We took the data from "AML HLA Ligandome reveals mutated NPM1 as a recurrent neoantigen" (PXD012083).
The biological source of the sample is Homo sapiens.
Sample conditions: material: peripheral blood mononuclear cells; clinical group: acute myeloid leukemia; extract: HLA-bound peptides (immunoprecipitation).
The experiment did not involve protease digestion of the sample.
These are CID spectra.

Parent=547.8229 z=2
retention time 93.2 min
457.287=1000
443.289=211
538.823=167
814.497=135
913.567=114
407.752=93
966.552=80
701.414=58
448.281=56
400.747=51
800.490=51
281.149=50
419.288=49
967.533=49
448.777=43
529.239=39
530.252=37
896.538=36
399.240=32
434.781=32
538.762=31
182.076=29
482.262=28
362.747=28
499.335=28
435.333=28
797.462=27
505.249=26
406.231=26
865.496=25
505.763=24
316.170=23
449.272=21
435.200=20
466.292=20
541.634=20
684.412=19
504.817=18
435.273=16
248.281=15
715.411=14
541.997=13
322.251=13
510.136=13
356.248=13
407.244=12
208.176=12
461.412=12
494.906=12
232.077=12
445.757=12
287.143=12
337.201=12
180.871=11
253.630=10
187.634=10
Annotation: y2 +VY at 281.15, y7 at 865.50, y8 +T at 966.55, b4 at 499.34, b6 +AM at 701.41, b7 +L at 814.50, b7^2 at 407.75, b8 +V at 913.57, b8^2 at 457.29, b7-17^2 at 399.24, b8-17 at 896.54, b8-18^2 at 448.28, b8-17^2 at 448.78, parent-18^2 at 538.82, int AML at 316.17
Candidates: {"KTLRAMLVY": "high"}
Modifications: none
Mass error: -0.5 ppm
Intensity explained: 64%
Backbone bonds with an ion: 6 of 8
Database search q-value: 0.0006
Species: Homo sapiens
Measured neutral mass: 1093.631 Da
Order not fixed by the main ion series: L3-R4, A5-M6